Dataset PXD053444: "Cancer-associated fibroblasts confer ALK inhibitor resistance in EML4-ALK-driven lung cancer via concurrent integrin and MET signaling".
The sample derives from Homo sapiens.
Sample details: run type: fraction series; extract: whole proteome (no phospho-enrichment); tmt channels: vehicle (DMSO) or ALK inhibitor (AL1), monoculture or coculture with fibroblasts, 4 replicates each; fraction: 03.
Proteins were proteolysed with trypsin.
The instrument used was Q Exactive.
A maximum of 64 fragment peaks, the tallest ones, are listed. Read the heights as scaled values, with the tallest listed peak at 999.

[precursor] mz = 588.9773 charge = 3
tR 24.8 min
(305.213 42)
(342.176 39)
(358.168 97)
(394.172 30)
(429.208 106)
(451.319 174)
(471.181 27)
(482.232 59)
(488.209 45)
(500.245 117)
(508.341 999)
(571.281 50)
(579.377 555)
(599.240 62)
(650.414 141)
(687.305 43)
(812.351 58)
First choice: SAAQAAAQTNSNAAGK[TMTpro] [firm, 99%]
Modified residues: a TMTpro tag on K16
Chemical formula: C65[13C]7H122N22[15N]2O27
Monoisotopic mass: 1763.9087 Da
Error: +0.8 ppm
Intensity explained: 90%
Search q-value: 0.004
Organism: Homo sapiens
Order not fixed by the main ion series: S1-Q4, Q8-N12
Assigned peaks:
(305.213 42) = intact tag
(342.176 39) = AAQA internal
(358.168 97) = b4
(394.172 30) = n/a
(429.208 106) = b5
(451.319 174) = y1
(471.181 27) = n/a
(482.232 59) = b6-H2O
(488.209 45) = n/a
(500.245 117) = b6
(508.341 999) = y2
(571.281 50) = b7
(579.377 555) = y3
(599.240 62) = n/a
(650.414 141) = y4
(687.305 43) = n/a
(812.351 58) = n/a